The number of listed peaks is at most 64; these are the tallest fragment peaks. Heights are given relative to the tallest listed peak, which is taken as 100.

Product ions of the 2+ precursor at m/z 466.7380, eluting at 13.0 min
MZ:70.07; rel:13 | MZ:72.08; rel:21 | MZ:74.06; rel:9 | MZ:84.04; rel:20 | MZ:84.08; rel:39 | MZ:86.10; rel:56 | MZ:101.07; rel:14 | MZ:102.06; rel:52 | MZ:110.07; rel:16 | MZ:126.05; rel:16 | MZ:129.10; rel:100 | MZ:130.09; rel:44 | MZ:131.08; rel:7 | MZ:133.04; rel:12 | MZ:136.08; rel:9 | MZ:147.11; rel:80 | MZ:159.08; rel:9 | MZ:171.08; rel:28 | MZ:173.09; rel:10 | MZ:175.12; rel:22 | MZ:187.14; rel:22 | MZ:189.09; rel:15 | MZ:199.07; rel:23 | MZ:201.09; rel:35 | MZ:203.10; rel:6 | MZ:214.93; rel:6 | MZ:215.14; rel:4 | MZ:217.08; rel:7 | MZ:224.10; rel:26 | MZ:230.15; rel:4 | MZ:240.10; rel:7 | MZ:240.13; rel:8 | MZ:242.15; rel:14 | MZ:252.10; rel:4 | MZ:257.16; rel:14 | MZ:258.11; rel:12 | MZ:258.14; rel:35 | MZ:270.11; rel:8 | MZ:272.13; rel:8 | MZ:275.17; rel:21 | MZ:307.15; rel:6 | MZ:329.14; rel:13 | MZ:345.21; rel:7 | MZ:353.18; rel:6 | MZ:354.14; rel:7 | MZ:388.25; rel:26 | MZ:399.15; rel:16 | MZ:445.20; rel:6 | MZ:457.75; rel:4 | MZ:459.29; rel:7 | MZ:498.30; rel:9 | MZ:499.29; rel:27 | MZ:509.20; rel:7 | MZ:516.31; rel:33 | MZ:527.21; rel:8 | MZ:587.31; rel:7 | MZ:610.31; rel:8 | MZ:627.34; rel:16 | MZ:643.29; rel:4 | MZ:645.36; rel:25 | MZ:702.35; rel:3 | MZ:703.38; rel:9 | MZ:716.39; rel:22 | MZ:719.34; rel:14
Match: ESAEQLQK
How sure: 99%
Lower-ranked matches: none
Modified residues: none; Chemical formula: C38H65N11O16; Precursor mass error: +0.4 ppm; Bond coverage: 6 of 7
Ion assignments:
MZ:70.07; rel:13; ann:unknown | MZ:72.08; rel:21; ann:unknown | MZ:74.06; rel:9; ann:unknown | MZ:84.04; rel:20; ann:immonium E-H2O | MZ:84.08; rel:39; ann:immonium K-NH3 | MZ:86.10; rel:56; ann:immonium L/I | MZ:101.07; rel:14; ann:immonium Q | MZ:102.06; rel:52; ann:a1 | MZ:110.07; rel:16; ann:unknown | MZ:126.05; rel:16; ann:unknown | MZ:129.10; rel:100; ann:y1-H2O | MZ:130.09; rel:44; ann:y1-NH3 | MZ:131.08; rel:7; ann:int(SA-CO) | MZ:133.04; rel:12; ann:unknown | MZ:136.08; rel:9; ann:unknown | MZ:147.11; rel:80; ann:y1 | MZ:159.08; rel:9; ann:int(SA) | MZ:171.08; rel:28; ann:unknown | MZ:173.09; rel:10; ann:int(AE-CO) | MZ:175.12; rel:22; ann:unknown | MZ:187.14; rel:22; ann:unknown | MZ:189.09; rel:15; ann:a2 | MZ:199.07; rel:23; ann:b2-H2O | MZ:201.09; rel:35; ann:int(AE) | MZ:203.10; rel:6; ann:unknown | MZ:214.93; rel:6; ann:unknown | MZ:215.14; rel:4; ann:unknown | MZ:217.08; rel:7; ann:b2 | MZ:224.10; rel:26; ann:unknown | MZ:230.15; rel:4; ann:unknown | MZ:240.10; rel:7; ann:int(EQ-H2O) | MZ:240.13; rel:8; ann:unknown | MZ:242.15; rel:14; ann:int(QL) | MZ:252.10; rel:4; ann:unknown | MZ:257.16; rel:14; ann:y2-H2O | MZ:258.11; rel:12; ann:int(EQ) | MZ:258.14; rel:35; ann:y2-NH3 | MZ:270.11; rel:8; ann:b3-H2O | MZ:272.13; rel:8; ann:unknown | MZ:275.17; rel:21; ann:y2 | MZ:307.15; rel:6; ann:unknown | MZ:329.14; rel:13; ann:int(AEQ) | MZ:345.21; rel:7; ann:unknown | MZ:353.18; rel:6; ann:unknown | MZ:354.14; rel:7; ann:unknown | MZ:388.25; rel:26; ann:y3 | MZ:399.15; rel:16; ann:b4-H2O | MZ:445.20; rel:6; ann:unknown | MZ:457.75; rel:4; ann:unknown | MZ:459.29; rel:7; ann:unknown | MZ:498.30; rel:9; ann:unknown | MZ:499.29; rel:27; ann:y4-NH3 | MZ:509.20; rel:7; ann:unknown | MZ:516.31; rel:33; ann:y4 | MZ:527.21; rel:8; ann:b5-H2O | MZ:587.31; rel:7; ann:unknown | MZ:610.31; rel:8; ann:unknown | MZ:627.34; rel:16; ann:y5-H2O | MZ:643.29; rel:4; ann:unknown | MZ:645.36; rel:25; ann:y5 | MZ:702.35; rel:3; ann:unknown | MZ:703.38; rel:9; ann:unknown | MZ:716.39; rel:22; ann:y6 | MZ:719.34; rel:14; ann:unknown

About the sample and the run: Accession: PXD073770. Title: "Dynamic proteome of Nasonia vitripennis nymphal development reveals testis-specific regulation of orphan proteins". The sample was taken from Nasonia vitripennis. Proteins were proteolysed with trypsin. Spectra were acquired on Q Exactive HF.